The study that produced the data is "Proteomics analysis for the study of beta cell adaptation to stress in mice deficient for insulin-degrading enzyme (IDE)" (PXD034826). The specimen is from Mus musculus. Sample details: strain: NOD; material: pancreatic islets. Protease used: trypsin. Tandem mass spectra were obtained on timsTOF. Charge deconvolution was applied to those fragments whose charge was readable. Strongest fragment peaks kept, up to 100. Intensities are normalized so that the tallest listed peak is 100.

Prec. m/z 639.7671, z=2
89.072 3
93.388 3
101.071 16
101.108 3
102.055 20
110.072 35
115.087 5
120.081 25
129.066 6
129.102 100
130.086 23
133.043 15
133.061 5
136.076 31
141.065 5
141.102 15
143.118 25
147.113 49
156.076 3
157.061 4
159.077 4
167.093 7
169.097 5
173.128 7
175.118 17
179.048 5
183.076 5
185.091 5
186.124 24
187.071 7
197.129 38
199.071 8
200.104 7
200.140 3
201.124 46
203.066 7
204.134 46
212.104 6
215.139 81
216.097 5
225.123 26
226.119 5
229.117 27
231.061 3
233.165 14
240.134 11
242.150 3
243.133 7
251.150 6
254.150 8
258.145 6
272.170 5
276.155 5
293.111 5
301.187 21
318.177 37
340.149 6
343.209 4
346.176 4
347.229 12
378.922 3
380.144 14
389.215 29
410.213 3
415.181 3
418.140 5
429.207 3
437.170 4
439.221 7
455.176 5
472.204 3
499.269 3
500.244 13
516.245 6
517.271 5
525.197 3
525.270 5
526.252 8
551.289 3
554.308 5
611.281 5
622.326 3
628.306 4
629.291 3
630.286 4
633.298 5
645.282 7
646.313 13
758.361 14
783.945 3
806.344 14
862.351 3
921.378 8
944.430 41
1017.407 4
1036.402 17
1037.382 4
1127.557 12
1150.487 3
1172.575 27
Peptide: none found
Measured neutral mass: 1277.520 Da